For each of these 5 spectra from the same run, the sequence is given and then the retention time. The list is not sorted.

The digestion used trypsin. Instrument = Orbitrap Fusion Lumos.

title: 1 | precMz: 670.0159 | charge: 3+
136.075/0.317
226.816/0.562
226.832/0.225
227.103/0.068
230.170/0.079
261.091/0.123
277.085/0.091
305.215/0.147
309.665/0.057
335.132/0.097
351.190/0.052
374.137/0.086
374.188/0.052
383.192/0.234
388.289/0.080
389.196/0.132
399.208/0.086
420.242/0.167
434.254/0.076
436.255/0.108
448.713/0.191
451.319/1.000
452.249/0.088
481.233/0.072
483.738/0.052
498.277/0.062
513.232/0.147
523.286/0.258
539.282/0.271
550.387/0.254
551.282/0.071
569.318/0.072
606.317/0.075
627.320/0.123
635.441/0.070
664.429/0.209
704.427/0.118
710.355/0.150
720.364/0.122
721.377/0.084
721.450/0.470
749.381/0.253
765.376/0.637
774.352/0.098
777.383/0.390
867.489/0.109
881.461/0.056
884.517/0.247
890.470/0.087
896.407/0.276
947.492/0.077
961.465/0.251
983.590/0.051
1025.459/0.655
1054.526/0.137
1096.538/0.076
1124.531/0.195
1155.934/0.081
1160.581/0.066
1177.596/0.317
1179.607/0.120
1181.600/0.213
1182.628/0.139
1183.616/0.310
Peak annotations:
451.319	y1
550.387	y2
664.429	y3
721.450	y4
884.517	y5
983.590	y6
452.249	b1
539.282	b2
765.376	b4
896.407	b5
1025.459	b6
1124.531	b7
704.427	y4-NH3
867.489	y5-NH3
434.254	y5-NH3(2+)
961.465	b6-CH4SO
1096.538	a7
227.103	internal PE
261.091	internal EM
335.132	internal YGN
136.075	immonium Y
305.215	whole tag
Possible sequences:
1. (tmtpro)-M(ox)SPEMEVYGNVK(tmtpro) [very likely, 90%]
Eluted at 60.2 min

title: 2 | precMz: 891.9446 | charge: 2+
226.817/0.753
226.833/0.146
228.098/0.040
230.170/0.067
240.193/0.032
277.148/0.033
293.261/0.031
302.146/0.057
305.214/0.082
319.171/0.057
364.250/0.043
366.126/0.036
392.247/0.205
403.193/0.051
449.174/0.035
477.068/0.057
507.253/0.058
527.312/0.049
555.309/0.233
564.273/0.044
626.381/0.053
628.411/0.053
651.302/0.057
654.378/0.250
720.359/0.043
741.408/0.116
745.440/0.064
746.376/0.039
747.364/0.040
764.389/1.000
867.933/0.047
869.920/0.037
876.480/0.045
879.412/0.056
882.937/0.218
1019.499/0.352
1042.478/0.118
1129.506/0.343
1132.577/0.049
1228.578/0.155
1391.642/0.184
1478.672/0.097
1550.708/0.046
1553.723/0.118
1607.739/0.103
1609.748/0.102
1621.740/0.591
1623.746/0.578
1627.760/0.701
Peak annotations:
319.171	y3
507.253	y5
564.273	y6
651.302	y7
764.389	y8
879.412	y9
1042.478	y10
1129.506	y11
1228.578	y12
1391.642	y13
392.247	b1
555.309	b2
654.378	b3
741.408	b4
1019.499	b6
1132.577	b7
302.146	y3-NH3
403.193	y4-NH3
746.376	y8-H2O
747.364	y8-NH3
364.250	a1
527.312	a2
626.381	a3
882.937	prec-H2O(2+)
366.126	internal SYD
305.214	whole tag
Possible sequences:
1. (tmtpro)-SYVSYDLSGSTGSR [near certain, 99%]
Eluted at 54.7 min

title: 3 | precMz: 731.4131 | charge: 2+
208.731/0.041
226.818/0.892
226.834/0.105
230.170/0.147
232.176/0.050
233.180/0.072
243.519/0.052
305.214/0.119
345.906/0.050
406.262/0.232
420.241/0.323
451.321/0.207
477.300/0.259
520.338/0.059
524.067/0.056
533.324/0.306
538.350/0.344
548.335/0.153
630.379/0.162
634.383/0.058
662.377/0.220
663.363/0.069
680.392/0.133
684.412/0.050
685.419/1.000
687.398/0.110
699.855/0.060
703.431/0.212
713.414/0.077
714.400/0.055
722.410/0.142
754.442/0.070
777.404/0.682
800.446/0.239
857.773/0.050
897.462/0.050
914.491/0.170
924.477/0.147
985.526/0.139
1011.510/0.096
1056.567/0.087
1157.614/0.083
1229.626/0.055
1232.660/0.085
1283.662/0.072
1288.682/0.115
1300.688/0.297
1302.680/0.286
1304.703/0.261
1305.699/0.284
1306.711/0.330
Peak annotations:
451.321	y1
538.350	y2
685.419	y3
800.446	y4
914.491	y5
985.526	y6
1056.567	y7
406.262	b1
477.300	b2
548.335	b3
662.377	b4
777.404	b5
924.477	b6
1011.510	b7
897.462	y5-NH3
520.338	a3
634.383	a4
722.410	prec-H2O(2+)
305.214	whole tag
Possible sequences:
1. (tmtpro)-TAANN(deam)FSK(tmtpro) [near certain, 99%]
Eluted at 47.2 min

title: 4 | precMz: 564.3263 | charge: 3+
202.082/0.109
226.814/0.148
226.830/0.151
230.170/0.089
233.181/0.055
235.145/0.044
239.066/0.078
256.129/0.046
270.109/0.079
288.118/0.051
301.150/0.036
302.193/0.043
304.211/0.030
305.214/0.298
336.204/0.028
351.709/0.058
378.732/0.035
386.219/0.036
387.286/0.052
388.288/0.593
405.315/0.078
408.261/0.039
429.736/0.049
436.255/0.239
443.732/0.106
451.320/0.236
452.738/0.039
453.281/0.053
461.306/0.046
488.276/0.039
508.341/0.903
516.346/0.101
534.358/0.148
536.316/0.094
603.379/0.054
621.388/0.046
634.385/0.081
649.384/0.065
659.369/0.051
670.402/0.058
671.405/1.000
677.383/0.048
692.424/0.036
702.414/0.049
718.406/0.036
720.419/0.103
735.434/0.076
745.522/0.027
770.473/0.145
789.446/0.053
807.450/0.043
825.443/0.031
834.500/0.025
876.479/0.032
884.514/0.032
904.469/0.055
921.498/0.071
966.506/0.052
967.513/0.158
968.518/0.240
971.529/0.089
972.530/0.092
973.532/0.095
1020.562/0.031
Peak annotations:
451.320	y1
508.341	y2
671.405	y3
336.204	y3(2+)
770.473	y4
884.514	y5
288.118	b3
720.419	b4
807.450	b5
921.498	b6
1020.562	b7
270.109	b3-H2O
702.414	b4-H2O
351.709	b4-H2O(2+)
789.446	b5-H2O
904.469	b6-NH3
452.738	b6-NH3(2+)
692.424	a4
202.082	internal SN
301.150	internal SNV
516.346	internal TK(tmtpro)-H2O
534.358	internal TK(tmtpro)
603.379	internal TK(tmtpro)S-H2O
621.388	internal TK(tmtpro)S
634.385	internal K(tmtpro)SN
649.384	internal DTK(tmtpro)
735.434	internal TK(tmtpro)SN
305.214	whole tag
Possible sequences:
1. ADTK(tmtpro)SNVYGK(tmtpro) [near certain, 99%]
Eluted at 38.5 min

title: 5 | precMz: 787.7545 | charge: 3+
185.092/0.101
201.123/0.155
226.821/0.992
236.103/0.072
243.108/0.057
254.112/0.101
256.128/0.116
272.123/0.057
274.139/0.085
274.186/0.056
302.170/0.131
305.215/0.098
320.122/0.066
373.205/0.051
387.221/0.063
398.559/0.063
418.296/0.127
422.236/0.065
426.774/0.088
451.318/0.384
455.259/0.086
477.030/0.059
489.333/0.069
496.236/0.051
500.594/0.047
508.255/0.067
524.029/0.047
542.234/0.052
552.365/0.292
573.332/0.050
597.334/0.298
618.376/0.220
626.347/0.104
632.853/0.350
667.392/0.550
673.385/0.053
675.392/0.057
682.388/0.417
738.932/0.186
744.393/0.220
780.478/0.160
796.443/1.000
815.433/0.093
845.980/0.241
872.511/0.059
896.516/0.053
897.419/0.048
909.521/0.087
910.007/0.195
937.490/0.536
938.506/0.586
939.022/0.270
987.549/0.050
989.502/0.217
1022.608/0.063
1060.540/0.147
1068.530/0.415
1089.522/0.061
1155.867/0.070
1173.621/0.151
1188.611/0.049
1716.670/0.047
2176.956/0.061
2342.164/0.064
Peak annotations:
451.318	y1
552.365	y2
667.392	y3
780.478	y4
909.521	y5
455.259	y5(2+)
1022.608	y6
418.296	b1
489.333	b2
618.376	b3
937.490	b6
1068.530	b7
254.112	internal PSS-H2O
272.123	internal PSS
320.122	internal FGD
305.215	whole tag
Possible sequences:
1. (tmtpro)-LAEFGDMPSSLEIN(deam)TK(tmtpro) [near certain, 99%]
Eluted at 84.2 min